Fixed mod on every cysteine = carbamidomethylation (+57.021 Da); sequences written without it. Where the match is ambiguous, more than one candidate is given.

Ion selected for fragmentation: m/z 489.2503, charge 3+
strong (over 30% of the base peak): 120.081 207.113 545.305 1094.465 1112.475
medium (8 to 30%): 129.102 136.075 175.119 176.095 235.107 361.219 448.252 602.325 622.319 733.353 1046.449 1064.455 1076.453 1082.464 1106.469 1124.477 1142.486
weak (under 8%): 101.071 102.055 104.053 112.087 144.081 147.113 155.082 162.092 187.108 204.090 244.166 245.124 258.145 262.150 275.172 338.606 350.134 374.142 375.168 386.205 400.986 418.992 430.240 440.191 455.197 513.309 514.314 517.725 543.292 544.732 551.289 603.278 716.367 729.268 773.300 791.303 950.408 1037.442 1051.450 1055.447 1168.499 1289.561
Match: MKDVELQAFEQK (0.99)
PTMs: none | Monoisotopic mass: 1464.7283 Da | Precursor error: +0.5 ppm | Intensity explained: 19% | Backbone bonds with an ion: 7 of 11 | Measured neutral mass: 1464.729 Da
What each peak is:
101.071	imm Q
102.055	imm E
104.053	imm M
120.081	imm F
129.102	y1-H2O+
147.113	y1+
258.145	y2-NH3+
275.172	y2+
375.168	b3+
386.205	y3-H2O+
551.289	y4+
603.278	b5+
622.319	y5+
716.367	b6+
733.353	y6-NH3+

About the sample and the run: Proteolysis: trypsin. Note that fragments of known charge are reported as if singly charged.